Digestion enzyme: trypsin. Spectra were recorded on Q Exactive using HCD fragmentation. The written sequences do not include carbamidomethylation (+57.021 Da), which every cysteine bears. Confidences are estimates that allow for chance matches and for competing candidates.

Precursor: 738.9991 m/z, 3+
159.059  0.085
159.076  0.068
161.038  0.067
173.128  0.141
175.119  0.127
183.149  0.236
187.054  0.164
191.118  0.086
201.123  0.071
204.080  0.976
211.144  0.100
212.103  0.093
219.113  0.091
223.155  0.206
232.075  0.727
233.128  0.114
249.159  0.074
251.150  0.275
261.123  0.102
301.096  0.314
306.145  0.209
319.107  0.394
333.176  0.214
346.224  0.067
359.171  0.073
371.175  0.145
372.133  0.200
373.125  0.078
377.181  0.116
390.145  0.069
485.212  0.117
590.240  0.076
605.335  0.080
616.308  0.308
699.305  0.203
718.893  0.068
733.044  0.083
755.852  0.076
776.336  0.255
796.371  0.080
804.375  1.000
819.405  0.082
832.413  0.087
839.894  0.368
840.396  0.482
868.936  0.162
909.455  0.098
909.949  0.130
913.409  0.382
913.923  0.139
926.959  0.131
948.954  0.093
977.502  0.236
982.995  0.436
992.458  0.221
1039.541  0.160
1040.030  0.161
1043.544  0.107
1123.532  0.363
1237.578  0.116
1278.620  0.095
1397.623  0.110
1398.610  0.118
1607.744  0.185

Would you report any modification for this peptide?
No, none to report.

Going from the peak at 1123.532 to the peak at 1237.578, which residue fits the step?
The separation is 114.046, consistent with asparagine (N) at residue mass 114.043.

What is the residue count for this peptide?
19 residues in total.

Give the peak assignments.
AS internal (159.076), PI-CO internal (183.149), AF-CO internal (191.118), a2 (204.080), PI internal (211.144), NP internal (212.103), AF internal (219.113), IH-CO internal (223.155), b2 (232.075), IH internal (251.150), b3-H2O (301.096), SAF internal (306.145), b3 (319.107), y3 (333.176), PIC internal (371.175), b4-H2O (372.133), ASAF internal (377.181), b4 (390.145), b6-H2O (590.240), y5 (616.308), y11 2+ (699.305), y12 2+ (755.852), y6 (776.336), y13 2+ (804.375), y14 2+ (839.894), y14 2+ M+1 (840.396), y16 2+ (948.954), y17 2+ (992.458), y9 (1123.532), y10 (1237.578), y13 (1607.744)

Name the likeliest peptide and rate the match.
CASAFAPICNPIHCPWGEK
Assignment confidence: 99%